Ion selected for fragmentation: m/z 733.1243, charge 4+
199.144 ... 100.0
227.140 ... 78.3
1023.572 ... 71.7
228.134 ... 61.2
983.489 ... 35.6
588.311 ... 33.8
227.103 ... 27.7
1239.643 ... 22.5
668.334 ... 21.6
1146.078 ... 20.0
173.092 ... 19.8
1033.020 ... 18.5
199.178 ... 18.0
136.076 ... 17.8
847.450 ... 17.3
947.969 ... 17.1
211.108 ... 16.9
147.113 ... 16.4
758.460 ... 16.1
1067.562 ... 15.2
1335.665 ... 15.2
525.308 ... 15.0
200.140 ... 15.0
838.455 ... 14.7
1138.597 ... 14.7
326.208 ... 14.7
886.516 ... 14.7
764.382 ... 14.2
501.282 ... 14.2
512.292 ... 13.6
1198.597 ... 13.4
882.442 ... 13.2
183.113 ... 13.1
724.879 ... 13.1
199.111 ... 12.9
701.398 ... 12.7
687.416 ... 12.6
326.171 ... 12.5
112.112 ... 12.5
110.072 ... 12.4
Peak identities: {"501.282": "y4", "588.311": "y5 +S", "701.398": "y6 +I", "838.455": "y7 +H", "1067.562": "y9 +TQ", "1198.597": "y10 +M", "1335.665": "y11 +H", "668.334": "y11++", "724.879": "y12++ +I", "882.442": "y15++ +DSI", "947.969": "y16++ +M", "983.489": "y17++ +A", "1033.020": "y18++ +V", "1146.078": "y20++ +PE", "764.382": "y20+++", "227.140": "b2 +[Delta:H(2)C(2)]-SL", "326.208": "b3 +V", "525.308": "b5 +QA", "199.144": "a2", "200.140": "internal-VQ-CO", "227.103": "internal-PE", "228.134": "internal-VQ", "326.171": "internal-PEV", "110.072": "H immonium"}
Ranking:
* [Delta:H(2)C(2)]-SLVQANPEVAMDSIIHMTQHISPTQR - fair, 80%
* anything else - speculative, 20%
Observed mass: 2928.468 Da

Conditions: Species sampled: Homo sapiens. Conditions of this sample: strain: HEK293T; material: cells; treatment: bait: NME4. The proteins underwent trypsin digestion. Instrument = Q Exactive HF; fragmentation = HCD.